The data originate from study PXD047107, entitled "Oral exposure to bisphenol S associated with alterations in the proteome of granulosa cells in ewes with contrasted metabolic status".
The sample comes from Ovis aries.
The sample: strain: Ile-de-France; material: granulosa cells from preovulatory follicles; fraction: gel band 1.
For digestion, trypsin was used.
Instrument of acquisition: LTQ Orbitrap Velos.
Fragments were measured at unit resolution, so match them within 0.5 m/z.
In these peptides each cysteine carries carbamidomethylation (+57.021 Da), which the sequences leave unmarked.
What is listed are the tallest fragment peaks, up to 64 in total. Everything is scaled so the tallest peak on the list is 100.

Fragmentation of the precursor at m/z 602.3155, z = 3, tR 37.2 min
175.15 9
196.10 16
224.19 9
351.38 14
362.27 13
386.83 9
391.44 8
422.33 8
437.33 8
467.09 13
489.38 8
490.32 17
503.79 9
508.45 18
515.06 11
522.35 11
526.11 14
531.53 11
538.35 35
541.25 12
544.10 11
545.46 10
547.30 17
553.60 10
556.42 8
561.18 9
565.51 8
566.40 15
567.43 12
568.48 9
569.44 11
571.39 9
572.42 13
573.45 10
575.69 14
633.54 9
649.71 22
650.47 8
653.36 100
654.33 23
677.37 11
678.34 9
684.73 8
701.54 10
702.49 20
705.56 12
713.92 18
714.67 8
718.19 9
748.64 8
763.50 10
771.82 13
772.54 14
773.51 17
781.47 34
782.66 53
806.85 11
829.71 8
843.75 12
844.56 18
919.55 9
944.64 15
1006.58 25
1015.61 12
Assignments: 175.15 (y1 +R), 538.35 (y4 +AYE), 653.36 (y5 +D), 781.47 (y6 +K), 391.44 (y6^2+), 1015.61 (y8 +AY), 508.45 (y8^2+), 544.10 (y9^2+ +A), 713.92 (y12^2+ +QLV), 782.66 (y13^2+ +H), 829.71 (y14-H2O^2+), 224.19 (b2-H2O), 362.27 (b3-NH3), 490.32 (b4-NH3), 702.49 (b6-NH3), 772.54 (b7-H2O), 1006.58 (b9-H2O), 654.33 (y5 M+1)
Best candidate: QIHQLVAAYKDAYER [near certain, 99%]
Chemical formula: C81H125N23O24
Calculated mass: 1803.9268 Da
Precursor mass error: -1.2 ppm